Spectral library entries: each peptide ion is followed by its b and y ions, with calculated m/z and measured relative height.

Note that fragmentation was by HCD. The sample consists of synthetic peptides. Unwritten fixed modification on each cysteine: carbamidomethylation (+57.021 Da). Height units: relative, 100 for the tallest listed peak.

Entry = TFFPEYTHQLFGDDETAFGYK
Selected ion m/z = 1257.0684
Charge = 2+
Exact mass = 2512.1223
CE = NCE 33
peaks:
249.123(100) "b2"
367.198(89) "y3"
514.266(78) "y4"
147.113(46) "y1"
585.303(40) "y5"
310.176(39) "y2"
1362.621(36) "y12"
1249.537(31) "y11"
815.393(27) "y7"
1102.469(26) "y10"
1102.484(26) "b19(2+)"
686.351(25) "y6"
1490.680(20) "y13"
1627.739(20) "y14"
1045.447(16) "y9"
1151.516(15) "b9"
930.420(15) "y8"
396.192(14) "b3"
1264.600(11) "b10"

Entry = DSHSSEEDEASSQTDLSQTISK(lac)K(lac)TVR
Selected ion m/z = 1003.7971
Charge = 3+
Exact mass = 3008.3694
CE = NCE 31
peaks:
862.499(100) "y6"
575.351(80) "y4"
375.235(65) "y3"
975.583(65) "y7"
175.119(61) "y1"
1291.722(53) "y10"
775.467(52) "y5"
1076.631(49) "y8"
745.779(37) "b14(2+)"
1204.690(36) "y9"
903.351(25) "b17(2+)"
274.187(25) "y2"
1016.344(24) "b9"
508.676(22) "b9(2+)"
1389.504(19) "b13"
772.274(19) "b7"
1174.413(18) "b11"
1087.381(18) "b10"
1805.694(14) "b17"
810.944(11) "y13(2+)"
760.420(11) "y12(2+)"
1605.578(7) "b15"
431.753(5) "y6(2+)"
340.125(5) "b3"
803.293(5) "b15(2+)"
859.835(4) "b16(2+)"
587.710(4) "b11(2+)"

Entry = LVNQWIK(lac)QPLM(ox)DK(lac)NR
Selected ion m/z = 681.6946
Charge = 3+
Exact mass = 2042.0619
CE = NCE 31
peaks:
175.119(100) "y1"
961.477(81) "y7"
751.340(70) "y5"
481.242(65) "y7(2+)"
455.261(43) "b4"
489.278(35) "y3"
754.425(29) "b6"
604.305(28) "y4"
376.174(25) "y5(2+)"
213.160(25) "b2"
864.424(23) "y6"
289.162(23) "y2"
327.203(22) "b3"
641.341(18) "b5"
954.541(18) "b7"
1089.536(9) "y8"
477.774(8) "b7(2+)"
720.389(7) "b11(2+)"
541.803(5) "b8(2+)"
1082.599(3) "b8"
645.330(1) "y9(2+)"
1289.652(1) "y9"

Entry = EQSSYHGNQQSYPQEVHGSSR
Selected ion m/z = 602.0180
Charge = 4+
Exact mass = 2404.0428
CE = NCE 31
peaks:
498.746(100) "y9(2+)"
136.073(34) "immonium Y"
996.486(26) "y9"
175.119(22) "y1"
543.263(17) "y5"
716.654(17) "y19(3+)"
642.332(16) "y6"
406.204(16) "y4"
258.108(14) "b2"
349.183(11) "y3"
262.151(9) "y2"
623.794(6) "y11(2+)"
771.374(6) "y7"
604.279(6) "y16(3+)"
272.135(6) "y5(2+)"
658.633(5) "y17(3+)"
332.833(4) "y9(3+)"
416.199(3) "y11(3+)"
899.433(3) "y8"
1159.549(2) "y10"
450.220(2) "y8(2+)"
321.670(2) "y6(2+)"
1246.581(1) "y11"
1246.508(1) "b11"

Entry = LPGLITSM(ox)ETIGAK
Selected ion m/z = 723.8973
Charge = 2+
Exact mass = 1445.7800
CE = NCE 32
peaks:
667.355(100) "y13(2+)"
268.166(68) "b3"
1066.545(64) "y10"
381.250(62) "b4"
953.461(59) "y9"
275.171(42) "y3"
147.113(39) "y1"
211.144(25) "b2"
218.150(22) "y2"
1236.650(22) "y12"
1059.539(20) "b10"
852.413(16) "y8"
494.334(12) "b5"
388.255(9) "y4"
618.346(7) "y6"
489.303(3) "y5"
958.491(3) "b9"
1300.682(3) "b13"
595.381(2) "b6"

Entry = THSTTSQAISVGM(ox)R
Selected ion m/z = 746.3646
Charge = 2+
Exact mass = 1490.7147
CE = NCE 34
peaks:
239.114(100) "b2"
1253.615(28) "y12"
326.146(17) "b3"
1166.583(10) "y11"
1065.536(10) "y10"
964.488(9) "y9"
695.841(7) "y13(2+)"
749.397(7) "y7"
565.276(5) "y5"
175.119(5) "y1"

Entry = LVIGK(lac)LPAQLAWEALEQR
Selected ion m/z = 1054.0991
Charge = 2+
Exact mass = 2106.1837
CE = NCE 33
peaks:
1411.733(100) "y12"
175.119(17) "y1"
1524.817(15) "y13"
1002.500(13) "y8"
1243.643(9) "y10"
931.463(9) "y7"
616.341(9) "y5"
583.381(8) "b5"
213.160(8) "b2"
1115.584(7) "y9"
303.178(7) "y2"

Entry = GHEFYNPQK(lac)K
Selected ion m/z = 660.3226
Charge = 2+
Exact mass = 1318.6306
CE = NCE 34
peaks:
195.088(100) "b2"
572.340(60) "y4"
324.130(54) "b3"
347.229(41) "y2"
1125.557(31) "y8"
996.515(26) "y7"
748.305(23) "b6"
471.199(14) "b4"
849.446(14) "y6"
686.383(13) "y5"
147.113(10) "y1"
634.262(9) "b5"
631.812(4) "y9(2+)"
973.416(4) "b8"
475.287(4) "y3"
1173.532(2) "b9"

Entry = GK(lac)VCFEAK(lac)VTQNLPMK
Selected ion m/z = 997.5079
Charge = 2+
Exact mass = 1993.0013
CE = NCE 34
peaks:
258.145(100) "b2"
375.206(70) "y3"
357.213(29) "b3"
831.439(26) "y7"
147.113(20) "y1"
930.508(12) "y8"
278.153(11) "y2"
1201.661(11) "y10"
1330.703(11) "y11"
602.333(10) "y5"
488.290(9) "y4"
1130.624(9) "y9"
730.392(7) "y6"
1477.772(6) "y12"
864.392(4) "b7"

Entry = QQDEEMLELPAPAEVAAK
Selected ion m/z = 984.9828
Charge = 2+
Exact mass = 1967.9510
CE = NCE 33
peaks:
853.478(100) "y9"
685.388(47) "y7"
966.562(30) "y10"
1095.604(22) "y11"
1208.688(16) "y12"
1339.729(12) "y13"
289.187(12) "y3"
388.255(9) "y4"
257.124(8) "b2"
630.237(7) "b5"
756.425(6) "y8"
1003.404(6) "b8"
147.113(5) "y1"
1712.841(4) "y16"
218.150(4) "y2"
517.298(4) "y5"
1468.772(4) "y14"
874.361(4) "b7"

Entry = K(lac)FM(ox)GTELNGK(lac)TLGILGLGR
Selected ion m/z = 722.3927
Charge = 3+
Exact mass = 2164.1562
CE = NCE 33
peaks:
685.436(100) "y7"
899.567(56) "y9"
402.246(50) "y4"
798.520(48) "y8"
175.119(48) "y1"
515.330(43) "y5"
232.140(13) "y2"
628.414(13) "y6"
345.224(9) "y3"

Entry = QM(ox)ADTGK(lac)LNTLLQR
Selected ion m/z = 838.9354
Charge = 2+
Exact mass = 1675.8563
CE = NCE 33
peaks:
175.119(100) "y1"
857.520(52) "y7"
744.436(48) "y6"
1114.658(43) "y9"
1215.706(39) "y10"
1401.770(29) "y12"
416.262(25) "y3"
1330.733(19) "y11"
303.178(18) "y2"
630.393(14) "y5"
276.101(13) "b2"
529.346(13) "y4"
1057.636(11) "y8"